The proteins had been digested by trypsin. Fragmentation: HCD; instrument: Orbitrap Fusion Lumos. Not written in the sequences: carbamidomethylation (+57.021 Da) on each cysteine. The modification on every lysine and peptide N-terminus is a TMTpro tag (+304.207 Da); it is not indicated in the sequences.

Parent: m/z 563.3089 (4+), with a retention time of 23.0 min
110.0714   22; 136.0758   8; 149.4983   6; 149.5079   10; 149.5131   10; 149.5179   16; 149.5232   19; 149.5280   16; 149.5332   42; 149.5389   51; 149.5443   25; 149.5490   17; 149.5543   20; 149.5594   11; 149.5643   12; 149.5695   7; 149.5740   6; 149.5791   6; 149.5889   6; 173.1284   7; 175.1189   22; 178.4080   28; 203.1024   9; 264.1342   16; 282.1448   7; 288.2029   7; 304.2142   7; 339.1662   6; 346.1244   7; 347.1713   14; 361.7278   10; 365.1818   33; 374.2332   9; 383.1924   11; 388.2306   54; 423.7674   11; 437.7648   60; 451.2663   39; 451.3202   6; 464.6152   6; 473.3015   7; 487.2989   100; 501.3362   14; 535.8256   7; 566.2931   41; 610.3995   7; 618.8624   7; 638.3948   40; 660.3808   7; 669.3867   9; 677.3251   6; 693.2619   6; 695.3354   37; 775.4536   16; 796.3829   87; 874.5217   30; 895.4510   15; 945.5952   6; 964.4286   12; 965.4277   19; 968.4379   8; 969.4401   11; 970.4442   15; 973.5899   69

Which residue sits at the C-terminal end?
R, arginine.

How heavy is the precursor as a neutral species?
Using (m/z − 1.00728) × 4, the mass is 2249.206 Da.

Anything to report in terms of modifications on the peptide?
No modification to report.

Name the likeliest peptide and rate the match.
PVHHVVPPSTVTEDYLR 99%

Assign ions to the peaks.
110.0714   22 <imm. H>; 136.0758   8 <imm. Y>; 149.4983   6 <unassigned>; 149.5079   10 <unassigned>; 149.5131   10 <unassigned>; 149.5179   16 <unassigned>; 149.5232   19 <unassigned>; 149.5280   16 <unassigned>; 149.5332   42 <unassigned>; 149.5389   51 <unassigned>; 149.5443   25 <unassigned>; 149.5490   17 <unassigned>; 149.5543   20 <unassigned>; 149.5594   11 <unassigned>; 149.5643   12 <unassigned>; 149.5695   7 <unassigned>; 149.5740   6 <unassigned>; 149.5791   6 <unassigned>; 149.5889   6 <unassigned>; 173.1284   7 <unassigned>; 175.1189   22 <y1>; 178.4080   28 <unassigned>; 203.1024   9 <unassigned>; 264.1342   16 <internal PPS-H2O>; 282.1448   7 <internal PPS>; 288.2029   7 <y2>; 304.2142   7 <unassigned>; 339.1662   6 <y5-H2O++>; 346.1244   7 <internal TED>; 347.1713   14 <unassigned>; 361.7278   10 <unassigned>; 365.1818   33 <unassigned>; 374.2332   9 <unassigned>; 383.1924   11 <internal PPST>; 388.2306   54 <b4++>; 423.7674   11 <unassigned>; 437.7648   60 <b5++>; 451.2663   39 <y3>; 451.3202   6 <unassigned>; 464.6152   6 <unassigned>; 473.3015   7 <unassigned>; 487.2989   100 <b6++>; 501.3362   14 <b2>; 535.8256   7 <b7++>; 566.2931   41 <y4>; 610.3995   7 <a3>; 618.8624   7 <b9-H2O++>; 638.3948   40 <b3>; 660.3808   7 <unassigned>; 669.3867   9 <b10-H2O++>; 677.3251   6 <y5-H2O>; 693.2619   6 <unassigned>; 695.3354   37 <y5>; 775.4536   16 <b4>; 796.3829   87 <y6>; 874.5217   30 <b5>; 895.4510   15 <y7>; 945.5952   6 <a6>; 964.4286   12 <unassigned>; 965.4277   19 <unassigned>; 968.4379   8 <unassigned>; 969.4401   11 <unassigned>; 970.4442   15 <unassigned>; 973.5899   69 <b6>

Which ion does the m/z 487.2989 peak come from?
Assignment for m/z 487.2989: b6++, i.e. the first 6 residues (PVHHVV), charge 2+.

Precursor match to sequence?
The expected m/z is 563.3105, making the error -2.8 ppm.

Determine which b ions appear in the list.
b2, b3, b4, b5, b6 and b7.